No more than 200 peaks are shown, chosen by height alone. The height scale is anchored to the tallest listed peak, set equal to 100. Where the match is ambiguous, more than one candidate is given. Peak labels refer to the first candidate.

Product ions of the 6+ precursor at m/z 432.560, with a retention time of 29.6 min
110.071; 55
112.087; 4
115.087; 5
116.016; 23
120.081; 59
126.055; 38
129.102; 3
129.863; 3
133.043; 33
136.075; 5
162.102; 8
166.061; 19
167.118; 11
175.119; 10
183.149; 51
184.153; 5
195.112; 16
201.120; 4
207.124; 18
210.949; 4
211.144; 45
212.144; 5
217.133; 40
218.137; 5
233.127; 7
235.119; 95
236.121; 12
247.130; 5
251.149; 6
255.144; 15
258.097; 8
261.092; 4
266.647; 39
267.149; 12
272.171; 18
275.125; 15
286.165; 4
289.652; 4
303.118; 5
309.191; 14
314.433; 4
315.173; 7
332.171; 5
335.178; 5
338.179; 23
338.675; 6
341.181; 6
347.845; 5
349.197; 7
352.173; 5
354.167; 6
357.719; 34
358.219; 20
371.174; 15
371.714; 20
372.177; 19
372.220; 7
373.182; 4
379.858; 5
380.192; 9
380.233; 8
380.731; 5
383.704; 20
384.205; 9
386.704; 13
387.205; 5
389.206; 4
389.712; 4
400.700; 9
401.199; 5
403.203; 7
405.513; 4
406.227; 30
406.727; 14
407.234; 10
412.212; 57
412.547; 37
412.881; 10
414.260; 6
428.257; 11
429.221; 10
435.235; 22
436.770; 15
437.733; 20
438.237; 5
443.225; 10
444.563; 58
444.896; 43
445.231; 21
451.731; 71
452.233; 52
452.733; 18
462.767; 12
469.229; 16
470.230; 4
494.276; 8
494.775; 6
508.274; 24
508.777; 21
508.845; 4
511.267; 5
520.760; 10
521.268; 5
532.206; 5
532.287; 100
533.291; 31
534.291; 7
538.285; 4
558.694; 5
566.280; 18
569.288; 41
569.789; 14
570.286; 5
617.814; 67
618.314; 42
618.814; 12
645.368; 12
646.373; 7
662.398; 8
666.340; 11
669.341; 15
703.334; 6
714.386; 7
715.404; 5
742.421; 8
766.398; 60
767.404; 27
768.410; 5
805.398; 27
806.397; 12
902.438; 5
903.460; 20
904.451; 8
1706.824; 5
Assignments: 175.119 y1, 272.171 y2, 435.235 y3, 532.287 y4, 266.647 y4^2, 669.341 y5, 335.178 y5^2, 766.398 y6, 383.704 y6^2, 903.460 y7, 520.760 y8^2, 569.288 y9^2, 379.858 y9^3, 617.814 y10^2, 412.212 y10^3, 666.340 y11^2, 444.563 y11^3, 211.144 b2, 645.368 b6, 742.421 b7, 371.714 b7^2, 428.257 b8^2, 508.274 b9^2, 255.144 y2-NH3, 183.149 a2, 167.118 internal PP-CO, 195.112 internal PP, 207.124 internal HP-CO, 235.119 internal HP, 247.130 internal HH-CO, 251.149 internal IH, 275.125 internal HH, 332.171 internal PPH, 338.179 internal SIH, 371.174 internal PLC[Carbamidomethyl], 372.177 internal PHH, 429.221 internal PPPH, 469.229 internal PPHH, 566.280 internal PPPHH, 110.071 imm H, 112.087 imm R-NH3, 120.081 imm F, 133.043 imm C(cam), 136.075 imm Y, 184.153 a2 isotope, 236.121 internal HP isotope, 267.149 y4^2 isotope, 372.220 b7^2 isotope, 373.182 internal PHH isotope, 384.205 y6^2 isotope, 412.547 y10^3 isotope, 412.881 y10^3 2nd isotope, 444.896 y11^3 isotope, 445.231 y11^3 2nd isotope, 470.230 internal PPHH isotope, 508.777 b9^2 isotope, 533.291 y4 isotope, 534.291 y4 2nd isotope, 569.789 y9^2 isotope, 570.286 y9^2 2nd isotope, 618.314 y10^2 isotope, 618.814 y10^2 2nd isotope, 646.373 b6 isotope, 767.404 y6 isotope, 768.410 y6 2nd isotope
Peptide: IPPSIHPLC[Carbamidomethyl]PFPPPHHPHPYPR, probability 99%
Modifications: carbamidomethylation on C9
Calculated mass: 2589.3216 Da
Share of listed intensity explained: 66%
Cleavages seen: 16 of 21
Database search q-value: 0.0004
Organism: Salmo salar
Stretches of unproven order: I1-P2, P3-H6, P10-F11

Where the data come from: Sampled organism(s): Salmo salar. The digestion used trypsin. The peptide ions were fragmented by HCD; the mass spectrometer was Q Exactive.